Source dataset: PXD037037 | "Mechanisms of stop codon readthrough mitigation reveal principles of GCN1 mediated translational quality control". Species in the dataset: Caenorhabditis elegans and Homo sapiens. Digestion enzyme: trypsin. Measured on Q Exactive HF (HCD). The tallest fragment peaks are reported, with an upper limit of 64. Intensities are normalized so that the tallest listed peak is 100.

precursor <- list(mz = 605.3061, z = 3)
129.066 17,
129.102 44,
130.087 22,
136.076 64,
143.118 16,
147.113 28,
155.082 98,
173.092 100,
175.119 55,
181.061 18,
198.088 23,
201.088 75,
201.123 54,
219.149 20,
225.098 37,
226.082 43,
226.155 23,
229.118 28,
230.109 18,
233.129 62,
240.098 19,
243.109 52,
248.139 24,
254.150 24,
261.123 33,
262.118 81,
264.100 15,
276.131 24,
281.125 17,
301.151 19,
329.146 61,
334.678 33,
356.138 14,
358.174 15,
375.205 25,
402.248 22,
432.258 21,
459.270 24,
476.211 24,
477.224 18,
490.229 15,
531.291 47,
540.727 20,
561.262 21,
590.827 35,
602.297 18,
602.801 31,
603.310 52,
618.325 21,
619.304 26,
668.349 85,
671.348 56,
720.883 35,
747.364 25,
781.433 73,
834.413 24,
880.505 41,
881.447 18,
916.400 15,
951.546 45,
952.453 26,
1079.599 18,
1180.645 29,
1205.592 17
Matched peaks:
ion	m/z
y1+ +R	175.119
y3+ +VQ	402.248
y4+ +E	531.291
y5+ +H	668.349
y5++	334.678
y6+ +I	781.433
y7+ +V	880.505
y8+ +A	951.546
y9+ +Q	1079.599
y10+ +T	1180.645
y10++	590.827
y12++ +PY	720.883
b2+ +QN	243.109
y14-H2O++	834.413
b2-H2O+	225.098
b2-NH3+	226.082
b3-H2O+	356.138
b8-H2O+	916.400
b13-H2O++	747.364
internal TQA	301.151
internal PYTQ	490.229
imm. Y	136.076
Peptide: QNMPYTQAVIHEVQR (99%)
Modified residues: none
Cleavages seen: 11 of 14
Source protein: CYtochrome P450 family (cyp-14a5, Q27531)
Residues: 344-358
Measured neutral mass: 1812.896 Da